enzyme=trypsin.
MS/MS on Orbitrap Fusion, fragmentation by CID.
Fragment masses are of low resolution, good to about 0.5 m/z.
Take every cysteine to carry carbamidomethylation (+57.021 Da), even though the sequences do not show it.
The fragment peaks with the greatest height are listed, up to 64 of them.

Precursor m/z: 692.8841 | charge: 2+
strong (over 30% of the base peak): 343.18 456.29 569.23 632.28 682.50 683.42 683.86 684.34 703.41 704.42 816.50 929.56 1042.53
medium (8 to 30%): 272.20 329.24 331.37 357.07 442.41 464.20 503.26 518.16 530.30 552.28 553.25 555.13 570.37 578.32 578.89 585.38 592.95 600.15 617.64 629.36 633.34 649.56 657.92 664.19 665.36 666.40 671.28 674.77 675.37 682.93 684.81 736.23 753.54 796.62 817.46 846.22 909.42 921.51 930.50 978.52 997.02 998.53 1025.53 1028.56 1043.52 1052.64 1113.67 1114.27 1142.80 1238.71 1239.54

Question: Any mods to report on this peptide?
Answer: The answer is no.

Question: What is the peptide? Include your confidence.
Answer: LENVLLAEDGALK (prob. 99%)

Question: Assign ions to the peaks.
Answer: 816.50: y8+, 703.41: y7+, 929.56: y9+, 683.86: parent-H2O++, 632.28: y6+, 682.50: b6+, 569.23: b5+, 456.29: b4+, 704.42: y7+ 13C, 552.28: b5-NH3+, 930.50: y9+ 13C, 1142.80: y11+, 665.36: b6-NH3+, 817.46: y8+ 13C, 503.26: y5+, 329.24: a3+, 753.54: b7+, 357.07: b3+, 553.25: b5-NH3+ 13C, 1238.71: b12+, 331.37: y3+, 633.34: y6+ 13C, 570.37: b5+ 13C, 1028.56: y10+

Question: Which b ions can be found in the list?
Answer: b3, b4, b5, b6, b7 and b12.

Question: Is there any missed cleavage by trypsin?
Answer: Zero.